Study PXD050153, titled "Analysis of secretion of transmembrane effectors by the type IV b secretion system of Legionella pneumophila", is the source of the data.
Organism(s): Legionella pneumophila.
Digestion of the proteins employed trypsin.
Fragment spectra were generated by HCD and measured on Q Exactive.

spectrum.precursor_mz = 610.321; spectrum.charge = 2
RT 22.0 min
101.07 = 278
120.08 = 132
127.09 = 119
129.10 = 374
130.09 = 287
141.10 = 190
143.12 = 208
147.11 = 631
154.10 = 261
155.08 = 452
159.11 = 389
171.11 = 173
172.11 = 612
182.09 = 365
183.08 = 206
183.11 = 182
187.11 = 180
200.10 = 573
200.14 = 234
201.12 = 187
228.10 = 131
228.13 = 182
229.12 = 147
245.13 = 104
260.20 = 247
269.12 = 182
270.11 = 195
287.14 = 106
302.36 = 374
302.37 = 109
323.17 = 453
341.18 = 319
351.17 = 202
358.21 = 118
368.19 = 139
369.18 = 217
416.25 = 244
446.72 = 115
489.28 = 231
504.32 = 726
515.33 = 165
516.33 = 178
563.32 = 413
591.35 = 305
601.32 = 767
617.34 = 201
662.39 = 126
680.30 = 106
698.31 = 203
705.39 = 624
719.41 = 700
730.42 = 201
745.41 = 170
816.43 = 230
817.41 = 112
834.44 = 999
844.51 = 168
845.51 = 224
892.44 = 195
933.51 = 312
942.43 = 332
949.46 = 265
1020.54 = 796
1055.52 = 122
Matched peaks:
101.07: a1
120.08: immonium F
129.10: y1-H2O
130.09: y1-NH3
147.11: y1
159.11: internal SV-CO
172.11: a2
182.09: b2-H2O
183.08: b2-NH3
187.11: internal SV
200.10: b2
201.12: internal VE-CO
229.12: internal VE
245.13: internal PF
260.20: y2
269.12: b3-H2O
270.11: b3-NH3
287.14: b3
358.21: internal PFI
368.19: b4-H2O
369.18: b4-NH3
504.32: y4
591.35: y5
601.32: prec-H2O++
698.31: b7-H2O
705.39: y6
816.43: y7-H2O
817.41: y7-NH3
834.44: y7
933.51: y8
942.43: b9-H2O
1020.54: y9
1055.52: b10-H2O
Leading candidate: QASVENSPFIK
Probability: 0.99
Formula: C54H86N14O18
Monoisotopic mass: 1218.6245 Da
Bond coverage: 8 of 10
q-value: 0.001
From protein: Thiol:disulfide interchange protein DsbD (dsbD_2, A0A378K5L8)
Protein's organism: Legionella pneumophila